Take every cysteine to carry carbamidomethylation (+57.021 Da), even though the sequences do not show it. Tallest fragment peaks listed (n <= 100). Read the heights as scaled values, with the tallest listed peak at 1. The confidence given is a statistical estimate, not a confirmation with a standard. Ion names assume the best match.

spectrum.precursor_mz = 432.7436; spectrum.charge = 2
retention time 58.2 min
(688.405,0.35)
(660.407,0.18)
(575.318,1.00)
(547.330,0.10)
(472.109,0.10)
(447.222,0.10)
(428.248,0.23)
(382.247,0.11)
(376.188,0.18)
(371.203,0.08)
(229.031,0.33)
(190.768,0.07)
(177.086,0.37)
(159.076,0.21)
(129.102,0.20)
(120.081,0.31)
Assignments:
177.086,y2
428.248,b4
575.318,b5
688.405,b6
159.076,y2-H2O
660.407,a6
376.188,internal LDF
447.222,internal ALDF
120.081,immonium F
Top hit: KALDFIAS
Probability: 0.90
Could also be: n/a
Mods: none
Monoisotopic mass: 863.4753 Da
Matched intensity: 75%
Backbone bonds with an ion: 3 of 7
Observed mass: 863.473 Da
Order not fixed by the main ion series: K1-D4, A7-S8

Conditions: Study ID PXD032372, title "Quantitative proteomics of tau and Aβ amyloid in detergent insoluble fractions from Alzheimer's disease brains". Organism(s): Homo sapiens. Experimental condition: material: frontal cortex; clinical group: Alzheimer's disease. The peptides result from digestion with Lys-N. The mass spectrometer used was Orbitrap Eclipse, with HCD as the fragmentation method.